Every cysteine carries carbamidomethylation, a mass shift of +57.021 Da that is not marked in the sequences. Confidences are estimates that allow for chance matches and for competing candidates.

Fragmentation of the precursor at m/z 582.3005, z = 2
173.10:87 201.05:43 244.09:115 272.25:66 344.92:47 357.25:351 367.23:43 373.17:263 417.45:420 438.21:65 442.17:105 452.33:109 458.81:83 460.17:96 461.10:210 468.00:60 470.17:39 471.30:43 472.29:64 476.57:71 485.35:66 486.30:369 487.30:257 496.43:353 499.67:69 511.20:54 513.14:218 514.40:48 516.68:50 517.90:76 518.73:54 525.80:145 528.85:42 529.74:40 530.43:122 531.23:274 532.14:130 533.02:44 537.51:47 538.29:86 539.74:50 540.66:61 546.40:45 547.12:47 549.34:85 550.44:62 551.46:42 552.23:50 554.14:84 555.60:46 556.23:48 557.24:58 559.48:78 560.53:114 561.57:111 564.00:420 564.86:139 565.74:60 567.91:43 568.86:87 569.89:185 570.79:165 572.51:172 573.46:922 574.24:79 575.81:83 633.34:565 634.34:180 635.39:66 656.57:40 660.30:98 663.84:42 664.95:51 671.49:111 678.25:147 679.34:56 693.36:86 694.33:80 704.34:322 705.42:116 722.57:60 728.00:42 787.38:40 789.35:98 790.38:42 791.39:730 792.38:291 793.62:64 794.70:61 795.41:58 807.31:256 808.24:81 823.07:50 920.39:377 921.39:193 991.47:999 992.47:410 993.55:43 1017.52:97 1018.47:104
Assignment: TAAESAFEPLK
ID confidence: 99%
Molecular formula: C52H82N12O18; Calculated mass: 1162.5870 Da; Precursor error: -0.5 ppm; Protein: FAD-binding PCMH-type domain-containing protein (KP509_10G012700, A0A8T2TW97); Residues: 385-395; Protein's organism: Ceratopteris richardii; Precursor neutral mass: 1162.586 Da
Peak identities:
173.10	b2+
244.09	b3+
357.25	y3+
373.17	b4+
442.17	b5-H2O+
460.17	b5+
486.30	y4+
496.43	y9++
513.14	b6-H2O+
531.23	b6+
532.14	b6+ isotope
573.46	precursor-H2O++
633.34	y5+
634.34	y5+ isotope
660.30	b7-H2O+
678.25	b7+
679.34	b7+ isotope
704.34	y6+
705.42	y6+ isotope
789.35	b8-H2O+
790.38	b8-H2O+ isotope
791.39	y7+
792.38	y7+ isotope
807.31	b8+
808.24	b8+ isotope
920.39	y8+
921.39	y8+ isotope
991.47	y9+
992.47	y9+ isotope
1017.52	b10+

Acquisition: Organism(s): Ceratopteris richardii. Experimental condition: run type: fraction series; material: frond extract; extract: native extract, size exclusion chromatography. The digesting enzyme was trypsin. The measurements were made on Orbitrap Fusion. Fragment tolerance: 0.5 m/z.